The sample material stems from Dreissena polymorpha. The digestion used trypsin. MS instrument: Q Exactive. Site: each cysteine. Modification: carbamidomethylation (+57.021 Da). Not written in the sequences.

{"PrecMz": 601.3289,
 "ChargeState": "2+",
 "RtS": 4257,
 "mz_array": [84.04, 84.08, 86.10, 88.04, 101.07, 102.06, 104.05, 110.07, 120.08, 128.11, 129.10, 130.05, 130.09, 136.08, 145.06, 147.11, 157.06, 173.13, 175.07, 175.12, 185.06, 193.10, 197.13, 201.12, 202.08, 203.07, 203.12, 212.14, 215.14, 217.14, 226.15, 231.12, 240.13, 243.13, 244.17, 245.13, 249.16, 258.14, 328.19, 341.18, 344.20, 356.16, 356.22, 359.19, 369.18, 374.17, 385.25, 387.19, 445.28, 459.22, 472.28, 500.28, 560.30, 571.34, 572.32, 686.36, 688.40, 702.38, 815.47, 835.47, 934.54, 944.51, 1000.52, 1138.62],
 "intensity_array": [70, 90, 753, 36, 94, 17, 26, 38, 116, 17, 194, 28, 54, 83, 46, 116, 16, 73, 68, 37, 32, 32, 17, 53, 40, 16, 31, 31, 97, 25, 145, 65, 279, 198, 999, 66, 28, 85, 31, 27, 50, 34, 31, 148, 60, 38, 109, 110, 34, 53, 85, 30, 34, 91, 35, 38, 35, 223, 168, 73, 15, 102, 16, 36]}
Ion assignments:
y1 +K	147.11
y2 +P	244.17
y3 +D	359.19
y4 +L	472.28
y5 +V	571.34
y6 +M	702.38
y7 +I	815.47
y8 +E	944.51
b2 +GS	145.06
b3 +L	258.14
b4 +E	387.19
y1-H2O	129.10
y1-NH3	130.09
y2-H2O	226.15
y3-H2O	341.18
b3-H2O	240.13
b4-H2O	369.18
int SL-CO	173.13
int SL	201.12
int MV-CO	203.12
int LE-CO	215.14
int MV	231.12
int LE	243.13
int VLD	328.19
int IMV	344.20
int EIM-H2O	356.16
int LEI	356.22
int EIM	374.17
int MVLD	459.22
E-H2O immonium	84.04
K-NH3 immonium	84.08
L/I immonium	86.10
D immonium	88.04
E immonium	102.06
M immonium	104.05
Top candidate: GSLEIMVLDPK
Assignment confidence: secure, 99%
Mods: none; Chemical formula: C53H92N12O17S; Monoisotopic mass: 1200.6424 Da; Error: +0.7 ppm; Share of listed intensity explained: 79%; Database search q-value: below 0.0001; Protein's organism: Dreissena polymorpha; Measured neutral mass: 1200.643 Da; Stretches of unproven order: G1-S2